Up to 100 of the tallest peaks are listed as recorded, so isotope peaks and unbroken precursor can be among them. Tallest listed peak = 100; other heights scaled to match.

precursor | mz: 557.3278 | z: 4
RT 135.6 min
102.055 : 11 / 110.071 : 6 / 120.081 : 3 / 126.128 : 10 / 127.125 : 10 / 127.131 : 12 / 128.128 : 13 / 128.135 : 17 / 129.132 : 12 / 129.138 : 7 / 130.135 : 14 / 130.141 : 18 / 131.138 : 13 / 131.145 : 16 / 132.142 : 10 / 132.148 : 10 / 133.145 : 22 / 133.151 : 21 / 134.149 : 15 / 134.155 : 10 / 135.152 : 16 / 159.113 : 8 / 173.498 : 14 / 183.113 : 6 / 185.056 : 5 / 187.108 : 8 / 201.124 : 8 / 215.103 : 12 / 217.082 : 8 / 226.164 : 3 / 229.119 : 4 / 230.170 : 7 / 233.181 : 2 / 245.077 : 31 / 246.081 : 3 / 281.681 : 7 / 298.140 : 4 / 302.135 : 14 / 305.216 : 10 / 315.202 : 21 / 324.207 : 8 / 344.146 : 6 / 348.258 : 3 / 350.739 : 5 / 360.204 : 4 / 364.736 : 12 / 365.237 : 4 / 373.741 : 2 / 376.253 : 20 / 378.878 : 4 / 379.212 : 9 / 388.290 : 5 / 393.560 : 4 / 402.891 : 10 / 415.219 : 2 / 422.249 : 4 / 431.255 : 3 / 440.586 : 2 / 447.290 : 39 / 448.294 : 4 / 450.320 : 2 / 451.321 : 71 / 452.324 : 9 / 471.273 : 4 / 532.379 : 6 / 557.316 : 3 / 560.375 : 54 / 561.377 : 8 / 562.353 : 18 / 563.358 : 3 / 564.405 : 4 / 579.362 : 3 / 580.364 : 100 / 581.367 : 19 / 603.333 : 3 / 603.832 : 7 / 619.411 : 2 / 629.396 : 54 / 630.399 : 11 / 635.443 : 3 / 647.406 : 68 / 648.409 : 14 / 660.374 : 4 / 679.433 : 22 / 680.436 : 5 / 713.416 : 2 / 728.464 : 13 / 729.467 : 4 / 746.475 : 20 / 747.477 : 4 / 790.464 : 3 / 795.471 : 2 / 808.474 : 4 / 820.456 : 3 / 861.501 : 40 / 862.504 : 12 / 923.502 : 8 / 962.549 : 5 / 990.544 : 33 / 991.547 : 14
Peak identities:
- 451.321: y1 +K[TMTpro]
- 226.164: y1²⁺
- 580.364: y2 +E
- 679.433: y3 +V
- 923.502: y5 +ED
- 647.406: b3 +[TMTpro]-TQI
- 746.475: b4 +V
- 562.353: y2-H2O
- 281.681: y2-H2O²⁺
- 629.396: b3-H2O
- 728.464: b4-H2O
- 619.411: a3
- 183.113: internal VT-H2O
- 187.108: internal DV-CO
- 201.124: internal VT
- 215.103: internal DV
- 217.082: internal ED-CO
- 229.119: internal VE
- 245.077: internal ED
- 344.146: internal EDV
- 102.055: immonium E
- 120.081: immonium F
- 305.216: cleaved tag
- 126.128: tag reporter
- 127.125: tag reporter
- 127.131: tag reporter
- 128.128: tag reporter
- 128.135: tag reporter
- 129.132: tag reporter
- 129.138: tag reporter
- 130.135: tag reporter
- 130.141: tag reporter
- 131.138: tag reporter
- 131.145: tag reporter
- 132.142: tag reporter
- 132.148: tag reporter
- 133.145: tag reporter
- 133.151: tag reporter
- 134.149: tag reporter
- 134.155: tag reporter
- 135.152: tag reporter
- 246.081: internal ED+i
- 452.324: y1+i
- 563.358: y2-H2O+i
- 581.367: y2+i
- 630.399: b3-H2O+i
- 648.409: b3+i
- 680.436: y3+i
- 729.467: b4-H2O+i
- 747.477: b4+i
Possible identities:
1. [TMTpro]-TQIVFVTLPEDVEK[TMTpro]: probable, 90%
Molecular formula: C90[13C]14H170N18[15N]4O30
Error: +0.7 ppm
Share of listed intensity explained: 64%
Backbone bonds with an ion: 6 of 13
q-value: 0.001
From protein: steroid 11beta-monooxygenase (Cyp11b1, Q3TG86)
Measured neutral mass: 2225.282 Da
Likely also present: [TMTpro]-AALSVDEVEK[TMTpro] (3+, m/z 556.99): b2 447.290, b3 560.375, y4 808.474, b6 861.501, b7 990.544

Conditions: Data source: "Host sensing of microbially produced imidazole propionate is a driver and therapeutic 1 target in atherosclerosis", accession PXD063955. The sample comes from Mus musculus. Enzyme used for proteolysis: trypsin. Mass spectrometer Orbitrap Fusion, fragmentation HCD.